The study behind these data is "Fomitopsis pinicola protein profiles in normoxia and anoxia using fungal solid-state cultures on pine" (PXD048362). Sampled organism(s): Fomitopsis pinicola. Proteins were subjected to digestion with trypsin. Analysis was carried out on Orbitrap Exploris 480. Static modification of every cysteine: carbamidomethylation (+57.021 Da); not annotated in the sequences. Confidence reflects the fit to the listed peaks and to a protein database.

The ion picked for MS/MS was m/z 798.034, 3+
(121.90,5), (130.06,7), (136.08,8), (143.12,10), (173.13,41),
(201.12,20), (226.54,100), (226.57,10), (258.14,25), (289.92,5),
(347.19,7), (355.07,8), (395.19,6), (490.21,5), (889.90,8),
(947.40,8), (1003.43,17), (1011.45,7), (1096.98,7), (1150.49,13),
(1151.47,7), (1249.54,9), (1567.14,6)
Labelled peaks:
347.19 → y3+
1150.49 → y9+
1249.54 → y10+
889.90 → y15++
947.40 → y16++
1011.45 → y17++
201.12 → b2+
258.14 → b3+
173.13 → a2+
136.08 → imm. Y
Peptide: SLGLQDAGYTHVNLDDCWAEK - high, 90%
Mods: only the fixed ones; Elemental formula: C103H154N28O36S; Calculated mass: 2391.0801 Da; Explained intensity: 43%; Bonds covered: 8 of 20; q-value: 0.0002; Source protein: Alpha-galactosidase (FOMPIDRAFT_88957, S8EGN5); Residues: 58-78; Observed mass: 2391.080 Da; Residues whose order the peaks leave open: S1-L2, A7-H11, N13-W18, A19-K21